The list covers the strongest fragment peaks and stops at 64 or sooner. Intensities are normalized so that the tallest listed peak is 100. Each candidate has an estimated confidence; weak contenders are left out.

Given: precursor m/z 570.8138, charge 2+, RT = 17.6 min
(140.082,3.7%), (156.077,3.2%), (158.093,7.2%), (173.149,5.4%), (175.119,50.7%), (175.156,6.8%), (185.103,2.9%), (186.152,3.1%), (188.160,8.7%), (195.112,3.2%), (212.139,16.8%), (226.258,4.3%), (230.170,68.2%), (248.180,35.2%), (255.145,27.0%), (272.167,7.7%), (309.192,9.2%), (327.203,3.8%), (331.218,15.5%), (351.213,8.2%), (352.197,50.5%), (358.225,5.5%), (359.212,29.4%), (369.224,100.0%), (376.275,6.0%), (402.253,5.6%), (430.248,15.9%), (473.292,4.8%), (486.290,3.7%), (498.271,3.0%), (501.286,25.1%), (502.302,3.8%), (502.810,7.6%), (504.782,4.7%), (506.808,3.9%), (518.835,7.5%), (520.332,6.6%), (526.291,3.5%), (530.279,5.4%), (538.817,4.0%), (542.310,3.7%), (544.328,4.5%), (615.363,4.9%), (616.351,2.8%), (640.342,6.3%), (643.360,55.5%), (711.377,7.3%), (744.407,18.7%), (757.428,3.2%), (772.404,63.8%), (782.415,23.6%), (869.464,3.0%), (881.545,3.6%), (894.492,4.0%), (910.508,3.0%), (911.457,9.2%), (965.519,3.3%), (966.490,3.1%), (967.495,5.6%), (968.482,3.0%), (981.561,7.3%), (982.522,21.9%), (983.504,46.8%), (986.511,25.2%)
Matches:
1. (+229.16)-EAAAAEPPR	confident, 99%
Modified residues: a TMT 6/10/11-plex tag on the N-terminus
Theoretical neutral mass: 1139.6138 Da
Backbone bonds with an ion: 6 of 8
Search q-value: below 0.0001
Neutral mass: 1139.613 Da
Peaks accounted for:
ion	m/z
y1-17	158.093
y1	175.119
internal-PP	195.112
tag ion	230.170
y2-17	255.145
a1	331.218
y3-18	351.213
y3-17	352.197
b1	359.212
y3	369.224
a2	402.253
b2	430.248
a3	473.292
y4	498.271
b3	501.286
a5	615.363
y6	640.342
b5	643.360
y7	711.377
a6	744.407
b6	772.404
y8	782.415

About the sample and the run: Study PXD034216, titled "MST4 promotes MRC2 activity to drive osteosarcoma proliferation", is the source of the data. The sample was prepared from Homo sapiens. Cell pellets lysed in SDT buffer, FASP trypsin digestion, TMT 6-plex labelling, high-pH reverse-phase fractionation, nanoLC C18 separation, Orbitrap data-dependent top10 HCD acquisition in positive mode. Sample conditions: strain: SaOS-2; material: osteosarcoma cells; tmt mix: MST4 overexpression and empty vector control, three replicates each. The protease used was trypsin. Fragmentation by HCD; spectra measured on Orbitrap Fusion.